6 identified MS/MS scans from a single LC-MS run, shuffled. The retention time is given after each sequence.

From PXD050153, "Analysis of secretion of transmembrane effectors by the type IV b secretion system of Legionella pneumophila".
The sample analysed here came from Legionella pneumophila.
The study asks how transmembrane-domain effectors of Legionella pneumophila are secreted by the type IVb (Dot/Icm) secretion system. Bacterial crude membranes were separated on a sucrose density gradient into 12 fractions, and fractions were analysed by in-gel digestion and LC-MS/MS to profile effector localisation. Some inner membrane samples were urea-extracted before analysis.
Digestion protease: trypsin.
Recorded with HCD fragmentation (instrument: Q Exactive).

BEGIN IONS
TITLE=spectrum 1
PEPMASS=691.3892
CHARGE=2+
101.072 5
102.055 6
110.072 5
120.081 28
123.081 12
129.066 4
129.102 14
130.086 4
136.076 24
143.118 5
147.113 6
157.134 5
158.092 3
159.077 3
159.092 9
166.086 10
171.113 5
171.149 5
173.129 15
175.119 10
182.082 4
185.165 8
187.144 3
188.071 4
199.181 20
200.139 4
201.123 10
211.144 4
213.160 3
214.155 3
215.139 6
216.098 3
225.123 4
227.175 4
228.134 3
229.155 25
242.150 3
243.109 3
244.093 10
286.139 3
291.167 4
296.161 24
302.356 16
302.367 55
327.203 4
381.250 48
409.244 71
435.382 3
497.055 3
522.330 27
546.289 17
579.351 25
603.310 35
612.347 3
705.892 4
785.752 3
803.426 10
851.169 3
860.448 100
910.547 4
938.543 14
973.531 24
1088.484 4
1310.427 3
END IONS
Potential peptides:
1) [Gln->pyro-Glu]-QAIIIGISGPSASGK 99%
Ions assigned: y1 = 147.11, y3 = 291.17, y6 = 546.29, y7 = 603.31, y9 = 803.43, y10 = 860.45, y11 = 973.53, b3 = 296.16, b4 = 409.24, b5 = 522.33, b6 = 579.35, y1-H2O = 129.10, y1-NH3 = 130.09, a4 = 381.25, IG-CO internal = 143.12, SA internal = 159.08, IG internal = 171.11, IS-CO internal = 173.13, II-CO internal = 199.18, IS internal = 201.12, ASG internal = 216.10, II internal = 227.18, immonium Q = 101.07
RT (min): 41.1

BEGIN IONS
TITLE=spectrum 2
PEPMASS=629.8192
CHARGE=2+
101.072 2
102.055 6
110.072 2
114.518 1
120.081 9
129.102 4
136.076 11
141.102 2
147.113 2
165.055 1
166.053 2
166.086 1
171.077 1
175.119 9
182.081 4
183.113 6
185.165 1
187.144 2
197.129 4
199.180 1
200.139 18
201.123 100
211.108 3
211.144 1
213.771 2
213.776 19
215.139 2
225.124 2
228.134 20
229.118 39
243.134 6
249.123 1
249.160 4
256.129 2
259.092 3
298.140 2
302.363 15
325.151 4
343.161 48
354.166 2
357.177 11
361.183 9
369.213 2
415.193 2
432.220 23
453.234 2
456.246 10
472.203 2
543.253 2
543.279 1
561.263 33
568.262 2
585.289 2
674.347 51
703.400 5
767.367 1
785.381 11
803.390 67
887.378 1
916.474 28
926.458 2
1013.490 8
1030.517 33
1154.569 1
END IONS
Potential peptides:
1) DINLEIEAGER 99%
Ions assigned: y1 = 175.12, y3 = 361.18, y4 = 432.22, y5 = 561.26, y6 = 674.35, y7 = 803.39, y8 = 916.47, y9 = 1030.52, b2 = 229.12, b3 = 343.16, b4 = 456.25, b5 = 585.29, y4-NH3 = 415.19, y5-H2O = 543.25, y7-H2O = 785.38, y9-NH3 = 1013.49, b2-H2O = 211.11, b3-H2O = 325.15, b5-NH3 = 568.26, a2 = 201.12, IN-CO internal = 200.14, LE-CO internal = 215.14, LE-H2O internal = 225.12, IN internal = 228.13, LE internal = 243.13, NLE internal = 357.18, immonium E = 102.06
RT (min): 30.6

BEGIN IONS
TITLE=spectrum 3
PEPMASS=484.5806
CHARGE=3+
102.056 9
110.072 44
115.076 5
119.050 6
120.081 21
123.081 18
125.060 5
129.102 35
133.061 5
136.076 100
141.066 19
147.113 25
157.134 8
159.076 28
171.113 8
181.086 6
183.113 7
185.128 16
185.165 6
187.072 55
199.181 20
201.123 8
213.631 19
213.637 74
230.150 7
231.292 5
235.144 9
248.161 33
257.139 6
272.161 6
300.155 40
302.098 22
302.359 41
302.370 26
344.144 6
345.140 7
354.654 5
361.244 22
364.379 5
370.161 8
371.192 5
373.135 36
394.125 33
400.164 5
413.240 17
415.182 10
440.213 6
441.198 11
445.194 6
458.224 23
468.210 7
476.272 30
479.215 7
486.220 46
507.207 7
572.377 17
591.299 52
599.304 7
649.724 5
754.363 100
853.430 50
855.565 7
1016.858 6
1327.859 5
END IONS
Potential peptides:
1) GEDALIVYDDLTK 99%
Ions assigned: y1 = 147.11, y2 = 248.16, y3 = 361.24, y4 = 476.27, y5 = 591.30, y6 = 754.36, y7 = 853.43, b2 = 187.07, b3 = 302.10, b4 = 373.14, b5 = 486.22, b6 = 599.30, y1-H2O = 129.10, y2-H2O = 230.15, b5-H2O = 468.21, a2 = 159.08, a4 = 345.14, a5 = 458.22, AL-CO internal = 157.13, AL internal = 185.13, DAL internal = 300.16, DDL internal = 344.14, YDD internal = 394.13, DALI internal = 413.24, DDLT internal = 445.19, YDDL internal = 507.21, immonium E = 102.06, immonium Y = 136.08
RT (min): 40.0

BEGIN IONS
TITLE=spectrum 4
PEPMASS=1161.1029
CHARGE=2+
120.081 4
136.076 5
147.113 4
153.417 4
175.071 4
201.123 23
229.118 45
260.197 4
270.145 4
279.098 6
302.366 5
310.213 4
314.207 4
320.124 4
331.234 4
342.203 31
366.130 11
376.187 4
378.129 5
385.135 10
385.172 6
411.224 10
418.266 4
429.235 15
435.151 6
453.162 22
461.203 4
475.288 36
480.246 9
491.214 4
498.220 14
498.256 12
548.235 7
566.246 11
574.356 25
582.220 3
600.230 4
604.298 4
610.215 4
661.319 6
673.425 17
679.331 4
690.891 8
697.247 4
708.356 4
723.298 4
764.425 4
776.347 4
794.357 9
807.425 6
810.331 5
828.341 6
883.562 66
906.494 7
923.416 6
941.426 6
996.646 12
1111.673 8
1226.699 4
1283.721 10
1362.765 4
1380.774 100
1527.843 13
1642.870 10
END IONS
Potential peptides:
1) DLLSSYDFPGDDIPIVVGSALK 99%
Ions assigned: y1 = 147.11, y2 = 260.20, y3 = 331.23, y4 = 418.27, y5 = 475.29, y6 = 574.36, y7 = 673.43, y9 = 883.56, y10 = 996.65, y11 = 1111.67, y12 = 1226.70, y13 = 1283.72, y14 = 1380.77, y14^2 = 690.89, y15 = 1527.84, y15^2 = 764.43, y16 = 1642.87, b2 = 229.12, b3 = 342.20, b4 = 429.24, b6 = 679.33, b7 = 794.36, b8 = 941.43, y14-H2O = 1362.77, b4-H2O = 411.22, b5-H2O = 498.26, b6-H2O = 661.32, b7-H2O = 776.35, b8-H2O = 923.42, a2 = 201.12, a3 = 314.21, SS internal = 175.07, YD internal = 279.10, PIV internal = 310.21, SYD internal = 366.13, PGDD internal = 385.14, SSYD internal = 453.16, PGDDI internal = 498.22, immonium F = 120.08, immonium Y = 136.08
RT (min): 50.4

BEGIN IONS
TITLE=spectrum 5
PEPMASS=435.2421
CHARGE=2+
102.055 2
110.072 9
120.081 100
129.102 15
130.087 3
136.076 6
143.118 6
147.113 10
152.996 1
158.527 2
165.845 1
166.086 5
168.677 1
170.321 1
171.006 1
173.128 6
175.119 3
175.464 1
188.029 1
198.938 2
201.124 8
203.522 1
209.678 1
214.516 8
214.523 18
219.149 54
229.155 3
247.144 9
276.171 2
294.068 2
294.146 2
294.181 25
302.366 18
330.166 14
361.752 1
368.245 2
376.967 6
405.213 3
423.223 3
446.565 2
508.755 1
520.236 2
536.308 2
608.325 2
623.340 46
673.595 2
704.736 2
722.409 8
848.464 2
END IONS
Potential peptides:
1) FVSLEFK 99%
Ions assigned: y1 = 147.11, y2 = 294.18, y3 = 423.22, y4 = 536.31, y5 = 623.34, y6 = 722.41, b2 = 247.14, y1-H2O = 129.10, y1-NH3 = 130.09, y2-H2O = 276.17, y3-H2O = 405.21, a2 = 219.15, SL-CO internal = 173.13, SL internal = 201.12, SLE internal = 330.17, immonium E = 102.06, immonium F = 120.08
RT (min): 32.8

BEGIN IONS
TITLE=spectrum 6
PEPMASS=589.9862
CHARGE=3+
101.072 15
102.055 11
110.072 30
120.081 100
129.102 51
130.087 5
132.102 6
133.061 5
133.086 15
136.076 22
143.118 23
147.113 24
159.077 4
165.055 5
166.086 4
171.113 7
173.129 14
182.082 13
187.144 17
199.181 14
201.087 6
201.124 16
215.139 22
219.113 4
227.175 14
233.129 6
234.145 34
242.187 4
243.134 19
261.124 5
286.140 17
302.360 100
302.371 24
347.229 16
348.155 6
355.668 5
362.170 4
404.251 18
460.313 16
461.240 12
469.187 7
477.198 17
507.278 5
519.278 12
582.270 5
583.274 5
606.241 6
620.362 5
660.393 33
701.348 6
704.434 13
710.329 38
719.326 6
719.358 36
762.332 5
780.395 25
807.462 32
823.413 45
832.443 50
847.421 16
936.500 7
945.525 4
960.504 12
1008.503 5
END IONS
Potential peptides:
1) MEHALQLIIEADGLSK 90%
Ions assigned: y1 = 147.11, y2 = 234.15, y3 = 347.23, y4 = 404.25, y5 = 519.28, y7 = 719.36, y8 = 832.44, y9 = 945.53, b4 = 469.19, b5 = 582.27, b6 = 710.33, b6^2 = 355.67, b7 = 823.41, b8 = 936.50, y1-H2O = 129.10, y1-NH3 = 130.09, y7-H2O = 701.35, DGL internal = 286.14, immonium Q = 101.07, immonium E = 102.06, immonium H = 110.07
RT (min): 46.6